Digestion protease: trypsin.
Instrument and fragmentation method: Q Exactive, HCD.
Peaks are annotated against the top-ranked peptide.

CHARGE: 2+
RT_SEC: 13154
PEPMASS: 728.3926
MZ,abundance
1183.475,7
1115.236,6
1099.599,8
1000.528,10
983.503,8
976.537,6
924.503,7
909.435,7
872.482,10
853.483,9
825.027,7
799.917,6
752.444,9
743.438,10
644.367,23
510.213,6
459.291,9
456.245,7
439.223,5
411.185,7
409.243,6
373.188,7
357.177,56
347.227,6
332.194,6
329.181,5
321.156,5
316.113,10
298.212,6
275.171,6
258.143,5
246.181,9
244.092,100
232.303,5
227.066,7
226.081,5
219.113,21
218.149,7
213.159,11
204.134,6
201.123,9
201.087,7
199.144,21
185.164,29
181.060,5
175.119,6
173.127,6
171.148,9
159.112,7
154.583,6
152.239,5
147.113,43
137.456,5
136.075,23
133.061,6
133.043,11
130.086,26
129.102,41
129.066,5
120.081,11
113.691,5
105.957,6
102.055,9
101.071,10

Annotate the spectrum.
147.113 [y1] | 275.171 [y2] | 459.291 [y4] | 644.367 [y6] | 743.438 [y7] | 872.482 [y8] | 1099.599 [y10] | 244.092 [b2] | 357.177 [b3] | 456.245 [b4] | 129.102 [y1-H2O] | 130.086 [y1-NH3] | 258.143 [y2-NH3] | 983.503 [y9-NH3] | 226.081 [b2-H2O] | 227.066 [b2-NH3] | 439.223 [b4-NH3] | 329.181 [a3] | 185.164 [internal LV-CO] | 213.159 [internal LV] | 101.071 [Q immonium] | 102.055 [E immonium]

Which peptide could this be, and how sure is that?
DQLVQEVGQALQK
Conf.: near certain
Not ruled out: none close

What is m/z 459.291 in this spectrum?
At m/z 459.291 the ion is y4, which denotes the last 4 residues (ALQK), charge 1+.

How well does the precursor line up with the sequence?
Calculated m/z 728.3937 implies an error of -1.6 ppm.

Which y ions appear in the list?
y1, y2, y4, y6, y7, y8 and y10.